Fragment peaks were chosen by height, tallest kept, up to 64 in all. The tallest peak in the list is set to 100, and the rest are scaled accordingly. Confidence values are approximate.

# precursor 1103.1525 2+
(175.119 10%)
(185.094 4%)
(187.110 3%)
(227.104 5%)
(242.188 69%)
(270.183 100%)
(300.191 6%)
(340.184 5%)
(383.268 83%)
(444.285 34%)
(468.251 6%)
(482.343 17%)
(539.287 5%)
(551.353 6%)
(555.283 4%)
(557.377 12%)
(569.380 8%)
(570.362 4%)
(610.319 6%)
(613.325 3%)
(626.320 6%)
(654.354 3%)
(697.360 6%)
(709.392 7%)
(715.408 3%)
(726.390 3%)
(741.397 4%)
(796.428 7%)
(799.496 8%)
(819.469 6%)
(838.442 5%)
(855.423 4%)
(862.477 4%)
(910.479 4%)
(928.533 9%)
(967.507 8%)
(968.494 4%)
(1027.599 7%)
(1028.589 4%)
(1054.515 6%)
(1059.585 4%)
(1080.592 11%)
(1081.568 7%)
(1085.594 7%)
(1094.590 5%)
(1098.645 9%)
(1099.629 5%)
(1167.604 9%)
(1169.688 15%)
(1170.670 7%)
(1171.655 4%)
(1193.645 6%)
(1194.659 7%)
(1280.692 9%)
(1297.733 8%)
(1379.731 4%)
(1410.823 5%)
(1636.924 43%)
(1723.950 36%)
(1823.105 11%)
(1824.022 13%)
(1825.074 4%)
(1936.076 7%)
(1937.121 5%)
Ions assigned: 444.285 -> y4+ | 799.496 -> y7+ | 928.533 -> y8+ | 1027.599 -> y9+ | 1098.645 -> y10+ | 1169.688 -> y11+ | 1297.733 -> y12+ | 1410.823 -> y13+ | 1636.924 -> y15+ | 1723.950 -> y16+ | 862.477 -> y16++ | 1936.076 -> y18+ | 270.183 -> b2+ | 383.268 -> b3+ | 482.343 -> b4+ | 1280.692 -> y12-NH3+ | 551.353 -> b5-H2O+ | 242.188 -> a2+ | 185.094 -> int SP | 187.110 -> int VS | 227.104 -> int PE | 300.191 -> int LVS | 468.251 -> int PELQ | 539.287 -> int PELQA | 610.319 -> int PELQAA
Likeliest peptide: [+57.0215]-VLLVSPELQAAVEEILPSLK (prob. 0.70) / other (prob. 0.30)
Neutral mass: 2204.290 Da

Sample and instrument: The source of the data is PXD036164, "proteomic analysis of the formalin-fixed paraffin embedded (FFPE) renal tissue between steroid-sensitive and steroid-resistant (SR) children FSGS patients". Biological source: Homo sapiens. Sample conditions: material: kidney biopsy, formalin-fixed paraffin-embedded; clinical group: focal segmental glomerulosclerosis (children). Digestion was done with trypsin. Mass spectrometer Q Exactive HF, fragmentation HCD.